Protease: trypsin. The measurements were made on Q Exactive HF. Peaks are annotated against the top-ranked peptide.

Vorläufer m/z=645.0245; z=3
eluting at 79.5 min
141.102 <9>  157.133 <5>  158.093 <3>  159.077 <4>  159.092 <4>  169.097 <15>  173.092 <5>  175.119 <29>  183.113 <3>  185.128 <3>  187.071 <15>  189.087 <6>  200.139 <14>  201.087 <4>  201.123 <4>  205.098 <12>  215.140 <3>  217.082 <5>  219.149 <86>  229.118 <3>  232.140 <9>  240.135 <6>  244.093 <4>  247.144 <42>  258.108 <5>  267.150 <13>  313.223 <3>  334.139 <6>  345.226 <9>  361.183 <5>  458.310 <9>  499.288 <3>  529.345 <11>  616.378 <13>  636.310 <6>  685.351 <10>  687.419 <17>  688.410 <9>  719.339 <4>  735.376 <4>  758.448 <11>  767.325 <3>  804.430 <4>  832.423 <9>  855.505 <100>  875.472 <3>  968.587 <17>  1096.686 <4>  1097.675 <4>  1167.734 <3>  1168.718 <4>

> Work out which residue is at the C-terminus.
It is arginine (R).

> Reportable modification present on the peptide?
None to report.

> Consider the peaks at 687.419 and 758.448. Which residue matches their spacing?
A difference of 71.029 is observed; it matches alanine (A), residue mass 71.037.

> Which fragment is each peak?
{"y9": 855.505, "a2": 219.149, "b2": 247.144, "y1": 175.119, "y10": 968.587, "y7": 687.419, "GE internal": 187.071, "PA internal": 169.097, "AK internal": 200.139, "y6": 616.378, "FG internal": 205.098, "y8": 758.448, "y5": 529.345, "y4": 458.310, "y3": 345.226, "y2": 232.140, "PA-CO internal": 141.102, "FGE internal": 334.139, "PAA internal": 240.135, "AI-CO internal": 157.133, "GEA internal": 258.108, "EA-CO internal": 173.092, "AS internal": 159.077, "y11": 1096.686, "EA internal": 201.087, "GEG internal": 244.093, "AKL internal": 313.223, "y12": 1167.734, "AI internal": 185.128, "y1-NH3": 158.093}

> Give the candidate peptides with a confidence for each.
VFFGEGEAKLPAASAILGR (high)

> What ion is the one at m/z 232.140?
m/z 232.140 corresponds to y2, i.e. the last 2 residues (GR), charge 1+.

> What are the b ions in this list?
b2.